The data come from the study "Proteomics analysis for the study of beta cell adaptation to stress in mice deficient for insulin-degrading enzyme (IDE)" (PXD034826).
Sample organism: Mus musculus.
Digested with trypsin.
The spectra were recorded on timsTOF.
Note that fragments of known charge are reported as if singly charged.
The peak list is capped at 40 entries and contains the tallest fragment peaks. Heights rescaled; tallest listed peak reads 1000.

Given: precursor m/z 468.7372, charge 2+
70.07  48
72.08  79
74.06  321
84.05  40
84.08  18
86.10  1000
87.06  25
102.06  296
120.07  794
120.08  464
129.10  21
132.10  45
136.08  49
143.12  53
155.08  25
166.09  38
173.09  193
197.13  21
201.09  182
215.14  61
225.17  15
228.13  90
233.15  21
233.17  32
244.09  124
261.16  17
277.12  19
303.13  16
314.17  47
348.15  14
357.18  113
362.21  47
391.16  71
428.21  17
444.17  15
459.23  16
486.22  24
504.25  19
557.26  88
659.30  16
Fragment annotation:
120.07,y1+
233.15,y2+
201.09,b2+
314.17,b3+
428.21,b4+
557.26,b5+
102.06,y1-H2O+
215.14,y2-H2O+
362.21,y3-H2O+
173.09,a2+
228.13,int. LN
233.17,int. FL-CO
244.09,int. NE
261.16,int. FL
277.12,int. EF
357.18,int. ELN
391.16,int. NEF
486.22,int. ELNE
504.25,int. LNEF
74.06,Imm-T
84.05,Imm-E-H2O
86.10,Imm-L/I
87.06,Imm-N
120.08,Imm-F
Peptide: AELNEFLT [0.99]
Molecular formula: C42H65N9O15; Calculated monoisotopic mass: 935.4600 Da; Mass error: -0.2 ppm; Intensity explained: 89%; Backbone bonds with an ion: 6 of 7; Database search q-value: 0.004; Organism: Mus musculus; Stretches of unproven order: A1-E2